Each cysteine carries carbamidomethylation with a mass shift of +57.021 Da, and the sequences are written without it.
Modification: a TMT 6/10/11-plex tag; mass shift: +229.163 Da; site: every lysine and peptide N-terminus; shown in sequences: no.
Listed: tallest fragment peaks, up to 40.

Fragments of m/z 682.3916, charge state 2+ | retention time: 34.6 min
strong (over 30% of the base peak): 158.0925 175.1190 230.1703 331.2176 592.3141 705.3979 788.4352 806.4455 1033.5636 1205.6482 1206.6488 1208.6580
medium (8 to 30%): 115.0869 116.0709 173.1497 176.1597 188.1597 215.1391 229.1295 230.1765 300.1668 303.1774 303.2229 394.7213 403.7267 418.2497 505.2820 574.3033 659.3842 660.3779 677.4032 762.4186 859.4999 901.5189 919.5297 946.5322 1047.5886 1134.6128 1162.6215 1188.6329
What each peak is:
- y_1-NH3, 158.09
- y_1, 175.12
- internal-IT, 215.14
- y_2-NH3, 229.13
- cleaved tag, 230.17
- y_3-NH3, 300.17
- a_1, 303.22
- b_1, 331.22
- b_2, 418.25
- b_3, 505.28
- b_4-H2O, 574.30
- b_4, 592.31
- y_6, 659.38
- a_5, 677.40
- b_5, 705.40
- b_6-H2O, 788.44
- b_6, 806.45
- y_8, 859.50
- b_7-H2O, 901.52
- b_7, 919.53
- y_9, 946.53
- y_10, 1033.56
- b_8, 1047.59
Ranking:
#1 TSSSITLQAAR 0.99
Chemical formula: C54[13C]4H103N16[15N]O20
Matched intensity: 65%
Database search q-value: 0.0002

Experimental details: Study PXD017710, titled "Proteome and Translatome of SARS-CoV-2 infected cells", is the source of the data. Sample: Homo sapiens. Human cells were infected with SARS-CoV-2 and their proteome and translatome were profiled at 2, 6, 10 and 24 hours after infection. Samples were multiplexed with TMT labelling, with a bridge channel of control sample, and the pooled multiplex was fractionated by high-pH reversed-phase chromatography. The enzyme used for digestion was trypsin. MS2 spectra: HCD, acquired on Q Exactive HF.